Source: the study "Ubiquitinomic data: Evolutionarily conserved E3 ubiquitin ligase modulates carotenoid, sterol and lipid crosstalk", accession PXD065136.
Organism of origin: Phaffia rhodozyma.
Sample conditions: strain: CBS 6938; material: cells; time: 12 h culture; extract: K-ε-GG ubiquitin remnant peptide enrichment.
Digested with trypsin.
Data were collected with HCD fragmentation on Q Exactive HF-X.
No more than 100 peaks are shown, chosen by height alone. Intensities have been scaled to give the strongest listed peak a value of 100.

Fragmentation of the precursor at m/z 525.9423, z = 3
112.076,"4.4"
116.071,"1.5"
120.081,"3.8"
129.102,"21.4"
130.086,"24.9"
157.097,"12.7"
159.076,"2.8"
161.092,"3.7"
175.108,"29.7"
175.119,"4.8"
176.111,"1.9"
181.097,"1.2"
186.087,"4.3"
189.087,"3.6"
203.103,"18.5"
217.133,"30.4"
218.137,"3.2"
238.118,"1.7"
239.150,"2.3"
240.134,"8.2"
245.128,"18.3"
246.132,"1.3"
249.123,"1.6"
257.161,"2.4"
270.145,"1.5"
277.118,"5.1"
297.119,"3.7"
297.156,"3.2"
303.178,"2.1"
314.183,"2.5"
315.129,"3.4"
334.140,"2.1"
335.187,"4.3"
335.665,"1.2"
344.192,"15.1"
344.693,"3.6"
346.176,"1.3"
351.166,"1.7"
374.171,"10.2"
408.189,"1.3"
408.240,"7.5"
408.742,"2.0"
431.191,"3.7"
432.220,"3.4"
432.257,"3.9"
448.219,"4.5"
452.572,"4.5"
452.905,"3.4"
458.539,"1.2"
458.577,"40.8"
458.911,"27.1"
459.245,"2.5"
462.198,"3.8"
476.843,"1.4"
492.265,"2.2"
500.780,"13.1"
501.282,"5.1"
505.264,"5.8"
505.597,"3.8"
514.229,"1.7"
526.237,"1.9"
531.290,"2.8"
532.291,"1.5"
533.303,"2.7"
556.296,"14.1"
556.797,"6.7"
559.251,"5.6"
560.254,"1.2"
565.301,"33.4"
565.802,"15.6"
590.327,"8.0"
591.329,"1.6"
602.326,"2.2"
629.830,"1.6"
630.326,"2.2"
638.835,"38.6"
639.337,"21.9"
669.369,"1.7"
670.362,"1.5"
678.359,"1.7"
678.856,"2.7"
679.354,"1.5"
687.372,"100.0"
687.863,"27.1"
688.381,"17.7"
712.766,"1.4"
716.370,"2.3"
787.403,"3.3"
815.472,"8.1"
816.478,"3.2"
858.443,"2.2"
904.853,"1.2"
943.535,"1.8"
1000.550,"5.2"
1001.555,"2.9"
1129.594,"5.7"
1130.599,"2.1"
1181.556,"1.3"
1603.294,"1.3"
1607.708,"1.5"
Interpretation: TTPFEGQKPGTSGLR - confident
Mods: none; Theoretical neutral mass: 1574.8053 Da; Matched intensity: 78%; Bonds covered: 11 of 14; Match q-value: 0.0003
Explained peaks: F immonium = 120.081, int(GT) = 159.076, int(TS-CO) = 161.092, a2 = 175.108, y1 = 175.119, a2 isotope = 176.111, int(GQ) = 186.087, int(TS) = 189.087, b2 = 203.103, int(PF-CO) = 217.133, int(PF-CO) isotope = 218.137, int(PF) = 245.128, int(PF) isotope = 246.132, int(FE-CO) = 249.123, int(QK) = 257.161, int(FE) = 277.118, int(EGQ-H2O) = 297.119, int(GQK) = 314.183, int(EGQ) = 315.129, int(FEG) = 334.140, y7-H2O²⁺ = 335.187, y7²⁺ = 344.192, y7²⁺ isotope = 344.693, int(TPF) = 346.176, int(PFE) = 374.171, y8²⁺ = 408.240, y8²⁺ isotope = 408.742, int(PFEG) = 431.191, y4 = 432.257, y13³⁺ = 458.577, y13³⁺ isotope = 458.911, y13³⁺ 2nd isotope = 459.245, int(FEGQ) = 462.198, y10-NH3²⁺ = 492.265, y10²⁺ = 500.780, y10²⁺ isotope = 501.282, y5 = 533.303, y11-H2O²⁺ = 556.296, y11-H2O²⁺ isotope = 556.797, int(PFEGQ) = 559.251, int(PFEGQ) isotope = 560.254, y11²⁺ = 565.301, y11²⁺ isotope = 565.802, y6 = 590.327, y6 isotope = 591.329, y12-H2O²⁺ = 629.830, y12-NH3²⁺ = 630.326, y12²⁺ = 638.835, y12²⁺ isotope = 639.337, y7-H2O = 669.369, y13-H2O²⁺ = 678.359, y13-H2O²⁺ isotope = 678.856, y13-H2O²⁺ 2nd isotope = 679.354, y7 = 687.372, y7 isotope = 688.381, y8 = 815.472, y8 isotope = 816.478, y9 = 943.535, y10 = 1000.550, y10 isotope = 1001.555, y11 = 1129.594, y11 isotope = 1130.599